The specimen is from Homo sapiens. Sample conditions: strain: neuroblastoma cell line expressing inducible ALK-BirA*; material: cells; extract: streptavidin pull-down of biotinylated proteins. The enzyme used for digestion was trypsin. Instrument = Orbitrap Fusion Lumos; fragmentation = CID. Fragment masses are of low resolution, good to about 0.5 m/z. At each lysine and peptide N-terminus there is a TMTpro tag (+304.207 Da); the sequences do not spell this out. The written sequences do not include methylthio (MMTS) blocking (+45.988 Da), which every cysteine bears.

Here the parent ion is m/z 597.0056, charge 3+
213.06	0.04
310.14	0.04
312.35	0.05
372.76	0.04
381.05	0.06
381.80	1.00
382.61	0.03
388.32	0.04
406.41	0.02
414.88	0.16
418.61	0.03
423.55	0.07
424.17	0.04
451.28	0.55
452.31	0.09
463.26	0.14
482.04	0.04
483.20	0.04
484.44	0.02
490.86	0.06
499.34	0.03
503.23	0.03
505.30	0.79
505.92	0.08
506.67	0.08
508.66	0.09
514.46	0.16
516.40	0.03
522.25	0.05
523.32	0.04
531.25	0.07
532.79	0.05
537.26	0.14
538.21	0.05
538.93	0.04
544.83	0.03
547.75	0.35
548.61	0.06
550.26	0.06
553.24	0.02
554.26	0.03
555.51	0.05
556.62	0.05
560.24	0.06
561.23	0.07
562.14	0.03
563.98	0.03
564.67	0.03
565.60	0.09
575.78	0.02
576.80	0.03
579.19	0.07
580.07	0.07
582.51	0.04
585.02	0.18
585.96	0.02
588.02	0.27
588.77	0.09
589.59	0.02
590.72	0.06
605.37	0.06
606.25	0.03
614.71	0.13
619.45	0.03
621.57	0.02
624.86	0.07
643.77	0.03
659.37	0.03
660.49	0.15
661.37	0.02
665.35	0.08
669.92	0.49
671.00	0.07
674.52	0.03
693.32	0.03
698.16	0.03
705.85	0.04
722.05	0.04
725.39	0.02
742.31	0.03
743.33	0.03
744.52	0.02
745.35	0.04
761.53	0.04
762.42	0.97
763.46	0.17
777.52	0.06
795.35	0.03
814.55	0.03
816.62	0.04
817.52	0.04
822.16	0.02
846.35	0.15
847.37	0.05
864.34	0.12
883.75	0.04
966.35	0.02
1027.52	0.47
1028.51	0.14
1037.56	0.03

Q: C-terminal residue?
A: K, lysine.

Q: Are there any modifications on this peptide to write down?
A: No reportable modification.

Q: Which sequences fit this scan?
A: VSQASSYPDVK (prob. 99%)

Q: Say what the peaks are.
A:
- 381.80: y4^2
- 762.42: y4
- 505.30: b7-18^2
- 451.28: y1
- 669.92: b10^2
- 1027.52: b7
- 763.46: y4+i
- 514.46: b7^2
- 846.35: b6-18
- 463.26: a2 or y5^2
- 1028.51: b7+i
- 864.34: b6
- 452.31: y1+i
- 665.35: y3
- 506.67: y6^2
- 693.32: y10^2

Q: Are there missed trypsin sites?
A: Zero.